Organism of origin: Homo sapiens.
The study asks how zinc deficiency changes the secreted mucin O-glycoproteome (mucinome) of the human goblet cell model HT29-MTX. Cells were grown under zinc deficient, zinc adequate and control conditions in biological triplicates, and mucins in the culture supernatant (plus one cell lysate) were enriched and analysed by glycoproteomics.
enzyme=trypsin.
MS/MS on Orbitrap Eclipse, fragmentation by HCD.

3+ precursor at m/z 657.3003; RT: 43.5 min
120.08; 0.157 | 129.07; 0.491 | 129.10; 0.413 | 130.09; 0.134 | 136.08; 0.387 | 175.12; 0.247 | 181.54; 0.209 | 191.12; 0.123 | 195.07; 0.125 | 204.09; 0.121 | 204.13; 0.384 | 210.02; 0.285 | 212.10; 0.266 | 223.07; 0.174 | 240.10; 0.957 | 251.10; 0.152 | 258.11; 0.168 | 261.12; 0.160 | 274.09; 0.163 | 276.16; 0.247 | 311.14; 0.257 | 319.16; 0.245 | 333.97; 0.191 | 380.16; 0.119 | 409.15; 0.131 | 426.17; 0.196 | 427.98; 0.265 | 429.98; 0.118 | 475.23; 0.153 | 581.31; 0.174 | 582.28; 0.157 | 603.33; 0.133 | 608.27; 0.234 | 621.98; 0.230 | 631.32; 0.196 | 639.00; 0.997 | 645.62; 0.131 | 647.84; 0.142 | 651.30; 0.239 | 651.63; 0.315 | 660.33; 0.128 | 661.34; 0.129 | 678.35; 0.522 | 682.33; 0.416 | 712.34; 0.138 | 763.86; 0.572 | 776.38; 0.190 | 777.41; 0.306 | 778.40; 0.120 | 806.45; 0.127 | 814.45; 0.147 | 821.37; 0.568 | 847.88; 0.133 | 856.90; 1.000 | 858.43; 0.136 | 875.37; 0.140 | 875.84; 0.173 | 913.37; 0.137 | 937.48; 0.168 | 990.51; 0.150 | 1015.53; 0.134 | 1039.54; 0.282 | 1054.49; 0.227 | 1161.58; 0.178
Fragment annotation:
ion	m/z
y2	204.13
y3	319.16
y6	678.35
y7	806.45
y8	937.48
y10	1161.58
y12²⁺	682.33
y13²⁺	763.86
y14²⁺	821.37
y15²⁺	856.90
b2	258.11
y1-H2O	129.10
y1-NH3	130.09
y6-H2O	660.33
y15-H2O²⁺	847.88
b2-H2O	240.10
b3-H2O	311.14
b4-H2O	426.17
b15-NH3²⁺	875.37
p-H2O³⁺	651.30
p-NH3³⁺	651.63
internal-PY	261.12
Imm-Y	136.08
Proposed sequence: EQADYCVSHMKPYVDGK
Confidence: near certain, 99%
PTMs: none | Formula: C85H128N22O28S2 | Theoretical neutral mass: 1968.8710 Da | Precursor mass error: +4.1 ppm